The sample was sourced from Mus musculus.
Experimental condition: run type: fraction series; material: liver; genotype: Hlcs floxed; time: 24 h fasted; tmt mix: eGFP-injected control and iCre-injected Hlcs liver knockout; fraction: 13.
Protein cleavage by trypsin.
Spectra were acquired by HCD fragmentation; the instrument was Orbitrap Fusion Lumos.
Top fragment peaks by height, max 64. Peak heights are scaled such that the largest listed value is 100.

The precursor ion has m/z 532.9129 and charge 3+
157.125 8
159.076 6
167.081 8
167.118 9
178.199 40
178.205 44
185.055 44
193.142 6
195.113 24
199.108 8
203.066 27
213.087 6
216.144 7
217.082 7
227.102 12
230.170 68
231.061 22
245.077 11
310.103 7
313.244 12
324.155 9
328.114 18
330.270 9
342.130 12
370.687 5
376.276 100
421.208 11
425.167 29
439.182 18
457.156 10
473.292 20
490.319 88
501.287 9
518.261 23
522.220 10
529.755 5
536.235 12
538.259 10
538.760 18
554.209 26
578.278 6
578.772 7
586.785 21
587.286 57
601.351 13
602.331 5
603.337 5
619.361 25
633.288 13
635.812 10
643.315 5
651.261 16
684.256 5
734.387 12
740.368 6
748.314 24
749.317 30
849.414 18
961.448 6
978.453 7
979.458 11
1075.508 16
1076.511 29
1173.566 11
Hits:
- DDPPPPEDDENK(+229.16) (firm)
Elemental formula: C64[13C]4H102N15[15N]O28
Calculated mass: 1595.7154 Da
Explained intensity: 65%
Backbone bonds with an ion: 10 of 11
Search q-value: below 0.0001
From protein: S-phase kinase-associated protein 1 (Skp1, Q9WTX5)
Marked peaks:
y1	376.276
y2	490.319
y3	619.361
y4	734.387
y5	849.414
y6	978.453
y7	1075.508
y7++	538.259
y8++	586.785
b2	231.061
b3	328.114
b4	425.167
b5	522.220
b7	748.314
y2-NH3	473.292
y3-H2O	601.351
y3-NH3	602.331
b3-H2O	310.103
a2	203.066
int. PP-CO	167.118
int. PP	195.113
int. PE-CO	199.108
int. DP	213.087
int. ED-CO	217.082
int. PE	227.102
int. ED	245.077
int. PPE	324.155
int. PED	342.130
int. PPPE	421.208
int. PPED	439.182
int. PEDD	457.156
int. PPPPE	518.261
int. PPPED	536.235
int. PPEDD	554.209
int. PPPPED	633.288
int. PPPEDD	651.261
intact tag	230.170